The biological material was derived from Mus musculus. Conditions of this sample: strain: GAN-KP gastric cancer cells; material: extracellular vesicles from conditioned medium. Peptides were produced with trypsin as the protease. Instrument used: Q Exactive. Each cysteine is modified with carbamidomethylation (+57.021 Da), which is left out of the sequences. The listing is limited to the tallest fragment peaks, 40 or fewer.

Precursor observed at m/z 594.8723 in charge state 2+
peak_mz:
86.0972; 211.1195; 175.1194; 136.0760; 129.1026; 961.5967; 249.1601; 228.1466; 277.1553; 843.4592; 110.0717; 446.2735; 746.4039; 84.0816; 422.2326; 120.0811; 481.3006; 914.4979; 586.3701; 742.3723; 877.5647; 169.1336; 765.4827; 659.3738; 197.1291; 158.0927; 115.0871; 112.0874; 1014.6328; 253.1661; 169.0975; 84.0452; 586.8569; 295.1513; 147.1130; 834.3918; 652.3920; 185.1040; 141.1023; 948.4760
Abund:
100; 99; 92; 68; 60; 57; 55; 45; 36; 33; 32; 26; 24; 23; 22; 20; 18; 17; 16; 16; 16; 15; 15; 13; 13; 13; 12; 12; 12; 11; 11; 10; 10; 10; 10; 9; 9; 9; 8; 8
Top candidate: ARPVINILHR
Assignment confidence: 99%
PTMs: none
Precursor error: +4.2 ppm
Share of listed intensity explained: 51%
Backbone bonds with an ion: 5 of 9
Protein's organism: Mus musculus
Neutral mass: 1187.730 Da
Annotated peaks: 175.1194 is y1 | 652.3920 is y5 | 765.4827 is y6 | 961.5967 is y8 | 481.3006 is y8 2+ | 228.1466 is b2 | 877.5647 is b8 | 1014.6328 is b9 | 158.0927 is y1-NH3 | 295.1513 is y2-NH3 | 211.1195 is b2-NH3 | 169.1336 is int PV-CO | 197.1291 is int PV | 86.0972 is immonium L/I | 110.0717 is immonium H | 112.0874 is immonium R-NH3